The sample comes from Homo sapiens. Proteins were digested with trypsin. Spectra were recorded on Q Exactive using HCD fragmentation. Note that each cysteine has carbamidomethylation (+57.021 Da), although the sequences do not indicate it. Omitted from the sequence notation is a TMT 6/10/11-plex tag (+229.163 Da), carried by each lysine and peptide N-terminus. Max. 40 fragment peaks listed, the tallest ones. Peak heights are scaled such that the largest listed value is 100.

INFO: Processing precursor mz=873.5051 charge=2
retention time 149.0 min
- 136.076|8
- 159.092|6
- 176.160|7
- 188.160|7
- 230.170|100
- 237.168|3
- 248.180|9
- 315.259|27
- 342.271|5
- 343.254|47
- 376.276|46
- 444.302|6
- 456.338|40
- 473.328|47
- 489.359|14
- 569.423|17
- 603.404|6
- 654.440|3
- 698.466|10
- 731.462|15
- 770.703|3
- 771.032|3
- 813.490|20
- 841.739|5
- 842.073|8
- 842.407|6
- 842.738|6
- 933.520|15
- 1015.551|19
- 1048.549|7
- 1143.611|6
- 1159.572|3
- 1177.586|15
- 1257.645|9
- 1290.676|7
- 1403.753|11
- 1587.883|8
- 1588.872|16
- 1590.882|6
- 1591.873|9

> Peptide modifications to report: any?
No, there is none to report.

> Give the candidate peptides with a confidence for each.
ILIEDSDQNLK (confidence 0.99)

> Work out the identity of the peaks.
cleaved tag (230.170); a1+ (315.259); b1+ (343.254); y1+ (376.276); b2+ (456.338); y2+ (489.359); b3+ (569.423); y3+ (603.404); b4+ (698.466); y4+ (731.462); b5+ (813.490); y6+ (933.520); b7+ (1015.551); y7+ (1048.549); b8+ (1143.611); y8-H2O+ (1159.572); y8+ (1177.586); b9+ (1257.645); y9+ (1290.676); y10+ (1403.753)

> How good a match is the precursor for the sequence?
Expected m/z 873.5061; deviation -1.2 ppm.

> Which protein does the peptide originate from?
AP-3 complex subunit delta-1 (AP3D1, O14617), residues 310 to 320.

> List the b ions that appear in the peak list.
b1, b2, b3, b4, b5, b7, b8 and b9.

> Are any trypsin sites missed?
Missed sites: 0.